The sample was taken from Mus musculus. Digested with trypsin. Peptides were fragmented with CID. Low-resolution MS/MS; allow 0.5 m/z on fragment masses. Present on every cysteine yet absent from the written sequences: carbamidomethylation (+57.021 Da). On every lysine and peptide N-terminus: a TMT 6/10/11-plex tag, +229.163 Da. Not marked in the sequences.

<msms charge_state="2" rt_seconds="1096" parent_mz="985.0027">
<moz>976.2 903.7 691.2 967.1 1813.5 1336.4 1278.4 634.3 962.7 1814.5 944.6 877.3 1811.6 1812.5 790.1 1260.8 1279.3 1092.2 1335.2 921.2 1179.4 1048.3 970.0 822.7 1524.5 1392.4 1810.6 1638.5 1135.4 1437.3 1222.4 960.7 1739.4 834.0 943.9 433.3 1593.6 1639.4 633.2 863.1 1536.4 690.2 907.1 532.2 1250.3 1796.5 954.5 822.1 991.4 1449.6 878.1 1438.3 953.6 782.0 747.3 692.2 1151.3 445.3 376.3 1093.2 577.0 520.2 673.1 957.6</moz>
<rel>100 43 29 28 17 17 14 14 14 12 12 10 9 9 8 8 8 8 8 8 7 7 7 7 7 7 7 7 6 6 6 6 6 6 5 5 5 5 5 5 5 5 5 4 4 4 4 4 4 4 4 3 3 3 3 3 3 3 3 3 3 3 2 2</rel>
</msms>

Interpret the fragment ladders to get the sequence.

For the precursor at m/z 985.0027 in charge state 2+, the neutral mass is 1967.991 Da.

y ions in order from the C-terminus, measured from water plus a proton (19.018):
y2 433.3: +414.3 = a gap, perhaps G + K(+229.16)
y3 520.2: +86.9 = S
y4 577.0: +56.8 = G
y5 634.3: +57.3 = G
y6 691.2: +56.9 = G
y7 790.1: +98.9 = V
y8 877.3: +87.2 = S
y9 991.4: +114.1 = N
y10 1048.3: +56.9 = G
y11 1135.4: +87.1 = S
y12 1222.4: +87.0 = S
y ion 1336.4: +114.0 = tentatively N, or G + G
y ion 1524.5: +188.1 = a gap, perhaps G + M, or S + T
y ion 1638.5: +114.0 = N
Remaining mass between the last y ion and MH+: 330.5 = T with the terminal +229.16

Reading the b ions from the N-terminus, with a proton (1.007) as the start:
b ion 532.2: +531.2 = a gap of unknown composition
b ion 633.2: +101.0 = T
b ion 690.2: +57.0 = G
b ion 747.3: +57.1 = G
b ion 834.0: +86.7 = S
b ion 921.2: +87.2 = S
b ion 1092.2: +171.0 = a gap, perhaps G + N
b ion 1179.4: +87.2 = S
b ion 1278.4: +99.0 = V
b ion 1392.4: +114.0 = tentatively N, or G + G
b ion 1449.6: +57.2 = G
b ion 1536.4: +86.8 = S
b ion 1593.6: +57.2 = G
Subtract the last b ion from the whole peptide (MH+, less water): 357.4 = K(+229.16)

Given the precursor mass, the b ion at 532.2 and the y ion at 1524.5 break bonds that are 86.7 apart: S

The spectrum is assigned to TNSTGGSSGNSVGGGSGK, calculated mass 1967.991 Da.

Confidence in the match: 0.99
Fragment annotation: y2 at 433.3 | y3 at 520.2 | b3 at 532.2 | y4 at 577.0 | b4 at 633.2 | y5 at 634.3 | b5 at 690.2 | y6 at 691.2 | y6+i at 692.2 | b6 at 747.3 | y7 at 790.1 | b7 at 834.0 | y8 at 877.3 | b8 at 921.2 | precursor-H2O(2+) at 976.2 | y9 at 991.4 | y10 at 1048.3 | b10 at 1092.2 | b10+i at 1093.2 | y11 at 1135.4 | a11 at 1151.3 | b11 at 1179.4 | y12 at 1222.4 | a12 at 1250.3 | b12 at 1278.4 | y14 at 1336.4 | b14 at 1392.4 | b15 at 1449.6 | y16 at 1524.5 | b16 at 1536.4 | b17 at 1593.6 | y17 at 1638.5 | y17+i at 1639.4